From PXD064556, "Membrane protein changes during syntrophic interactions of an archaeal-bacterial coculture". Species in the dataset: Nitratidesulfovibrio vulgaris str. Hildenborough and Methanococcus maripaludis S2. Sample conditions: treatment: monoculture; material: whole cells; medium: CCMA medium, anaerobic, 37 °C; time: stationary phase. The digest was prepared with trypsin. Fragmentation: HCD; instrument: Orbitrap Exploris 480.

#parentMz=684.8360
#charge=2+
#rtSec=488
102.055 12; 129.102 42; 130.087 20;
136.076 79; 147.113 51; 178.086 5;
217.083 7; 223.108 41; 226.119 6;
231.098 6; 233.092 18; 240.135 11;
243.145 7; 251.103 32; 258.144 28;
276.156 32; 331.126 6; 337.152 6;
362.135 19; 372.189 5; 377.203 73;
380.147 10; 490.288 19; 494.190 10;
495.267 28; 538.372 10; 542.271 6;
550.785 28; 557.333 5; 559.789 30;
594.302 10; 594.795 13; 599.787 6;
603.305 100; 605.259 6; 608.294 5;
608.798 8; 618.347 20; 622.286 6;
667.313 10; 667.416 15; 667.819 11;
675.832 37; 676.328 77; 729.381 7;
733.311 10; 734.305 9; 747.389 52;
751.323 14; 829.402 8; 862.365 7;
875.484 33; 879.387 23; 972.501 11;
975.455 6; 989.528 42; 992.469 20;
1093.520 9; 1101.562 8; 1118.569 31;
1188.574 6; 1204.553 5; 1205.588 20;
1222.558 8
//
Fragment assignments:
102.055	imm. E
129.102	y1-H2O
130.087	y1-NH3
136.076	imm. Y
147.113	y1
217.083	int. SE
223.108	a2
231.098	int. TE
233.092	b2-H2O
243.145	int. NK
251.103	b2
258.144	y2-H2O
276.156	y2
331.126	int. SEN
362.135	b3-H2O
372.189	int. ENK
377.203	y3
380.147	b3
490.288	y4
494.190	b4
495.267	y8 2+
550.785	y9-H2O 2+
559.789	y9 2+
594.302	y10-H2O 2+
594.795	y10-NH3 2+
603.305	y10 2+
605.259	b5-NH3
618.347	y5
622.286	b5
675.832	precursor-H2O 2+
676.328	precursor-NH3 2+
729.381	y6-H2O
733.311	b6-H2O
734.305	b6-NH3
747.389	y6
751.323	b6
862.365	b7-NH3
875.484	y7
879.387	b7
972.501	y8-NH3
989.528	y8
992.469	b8
1093.520	b9
1118.569	y9
1188.574	y10-NH3
1204.553	b10-H2O
1222.558	b10
Best match: YSENKEQITEK
Confidence: 99%
Modifications: none
Elemental formula: C58H93N15O23
Calculated mass: 1367.6569 Da
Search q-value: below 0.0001